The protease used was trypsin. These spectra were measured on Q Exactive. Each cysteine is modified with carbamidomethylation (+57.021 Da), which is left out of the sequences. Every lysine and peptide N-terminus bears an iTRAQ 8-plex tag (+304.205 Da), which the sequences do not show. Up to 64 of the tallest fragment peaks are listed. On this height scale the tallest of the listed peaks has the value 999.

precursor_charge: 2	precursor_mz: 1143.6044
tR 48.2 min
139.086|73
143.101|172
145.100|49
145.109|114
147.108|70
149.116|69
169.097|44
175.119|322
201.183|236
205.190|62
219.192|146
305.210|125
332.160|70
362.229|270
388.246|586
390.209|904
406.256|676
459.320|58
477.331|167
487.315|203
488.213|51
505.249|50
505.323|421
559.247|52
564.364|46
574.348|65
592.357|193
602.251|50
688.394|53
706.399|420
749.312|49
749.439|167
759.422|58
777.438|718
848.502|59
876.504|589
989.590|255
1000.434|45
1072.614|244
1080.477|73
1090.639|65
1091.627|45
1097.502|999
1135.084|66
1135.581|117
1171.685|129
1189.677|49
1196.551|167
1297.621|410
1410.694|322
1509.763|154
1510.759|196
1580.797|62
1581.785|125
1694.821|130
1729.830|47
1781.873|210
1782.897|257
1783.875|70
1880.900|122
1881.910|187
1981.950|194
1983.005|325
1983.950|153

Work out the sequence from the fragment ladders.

From precursor m/z 1143.6044 and charge 2+, the neutral mass comes to 2285.194 Da.

y series read C-terminus first; origin at water plus a proton (19.018):
y1 175.119: +156.101 = R
y3 390.209: +215.090 = maybe N + T, or Q + S; order not shown
y 1000.434: +610.225 = a gap that this step does not resolve
y 1097.502: +97.068 = P
y 1196.551: +99.049 = V
y 1410.694: +214.143 = maybe L/I + T; order not shown
y 1509.763: +99.069 = V
y 1580.797: +71.034 = A
y 1694.821: +114.024 = N
y 1781.873: +87.052 = S
End of the y ladder to MH+: 504.33 = maybe L/I + S, or T + V, after taking off the terminal +304.21; order not shown

The b ladder begins at 1.007 (a proton) and is read from the N-terminus:
b1 406.256: +405.249 = T with the terminal +304.21
b2 505.323: +99.067 = V
b3 592.357: +87.034 = S
b4 706.399: +114.042 = N
b5 777.438: +71.039 = A
b6 876.504: +99.066 = V
b7 989.590: +113.086 = L/I
b8 1090.639: +101.049 = T

Result: TVSNAVLTVP[610.225 Da][215.090 Da]R, incomplete where a mass is shown. L stands for leucine or isoleucine, which have the same mass.

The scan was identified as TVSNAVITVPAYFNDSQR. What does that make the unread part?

Gap 610.225 -> AYFND (610.239)
Gap 215.090 -> SQ (215.091)
Peptide mass: 2285.196 Da (calculated).

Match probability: 99%
Peak labels: y1 (175.119) | y3 (390.209) | y8 (1000.434) | y9 (1097.502) | y10 (1196.551) | y11 (1297.621) | y12 (1410.694) | y13 (1509.763) | y14 (1580.797) | y15 (1694.821) | y16 (1781.873) | b1 (406.256) | b2 (505.323) | b3 (592.357) | b4 (706.399) | b5 (777.438) | b6 (876.504) | b7 (989.590) | b8 (1090.639) | y4-NH3 (488.213) | y5-NH3 (602.251) | y6-NH3 (749.312) | y9-NH3 (1080.477) | b2-H2O (487.315) | b3-H2O (574.348) | b4-H2O (688.394) | b5-H2O (759.422) | b8-H2O (1072.614) | b9-H2O (1171.685) | a2 (477.331) | a3 (564.364) | a5 (749.439) | p-NH3^2+ (1135.084) | internal PA (169.097) | internal PAY (332.160) | cleaved tag (305.210) | p-NH3^2+ isotope (1135.581) | y13 isotope (1510.759)